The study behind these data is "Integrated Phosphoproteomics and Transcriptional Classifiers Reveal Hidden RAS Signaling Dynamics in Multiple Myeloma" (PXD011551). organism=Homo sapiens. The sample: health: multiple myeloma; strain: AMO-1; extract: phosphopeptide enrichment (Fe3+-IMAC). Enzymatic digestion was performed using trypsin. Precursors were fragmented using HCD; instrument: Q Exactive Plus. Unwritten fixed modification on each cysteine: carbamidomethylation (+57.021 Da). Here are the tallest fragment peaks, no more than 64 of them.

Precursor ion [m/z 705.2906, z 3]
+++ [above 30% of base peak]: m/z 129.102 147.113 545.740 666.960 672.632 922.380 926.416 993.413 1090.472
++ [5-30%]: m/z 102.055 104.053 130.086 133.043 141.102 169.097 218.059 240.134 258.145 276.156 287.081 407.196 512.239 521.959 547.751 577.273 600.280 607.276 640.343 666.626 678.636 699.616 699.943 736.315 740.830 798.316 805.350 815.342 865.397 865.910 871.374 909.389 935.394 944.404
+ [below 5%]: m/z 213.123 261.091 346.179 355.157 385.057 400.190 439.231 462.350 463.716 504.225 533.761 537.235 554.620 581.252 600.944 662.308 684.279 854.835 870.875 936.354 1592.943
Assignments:
y1 +K 147.113
y2 +E 276.156
y3 +M 407.196
y5 +AE 607.276
y6 +E 736.315
y8 +GE 922.380
y9 +A 993.413
y10 +P 1090.472
y10^2 545.740
y15^2 865.397
y15^3 577.273
b2 +CG 218.059
b3 +S(ph) 385.057
y1-18 129.102
y1-17 130.086
y2-18 258.145
b3-98 287.081
b7-98 798.316
b8-98 926.416
b8-98^2 463.716
b9-98^2 512.239
b10-98^2 547.751
b14-98^2 740.830
b15-98^2 805.350
b16-98^2 870.875
b17-98^2 935.394
a1 133.043
precursor-98^3 672.632
precursor-17^3 699.616
PA-28 internal 141.102
PA internal 169.097
EM internal 261.091
PREEK internal 640.343
immonium E 102.055
immonium M 104.053
b16-98^2 iso1 871.374
Assignment: CGS(ph)PREEKPAGEEAEMEK (secure)
Chemical formula: C81H133N24O36PS2 | Calculated monoisotopic mass: 2112.8493 Da | Share of listed intensity explained: 80% | Backbone bonds with an ion: 10 of 17 | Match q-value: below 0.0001 | Protein: CapZ-interacting protein (RCSD1, Q6JBY9) | Protein positions: 296-313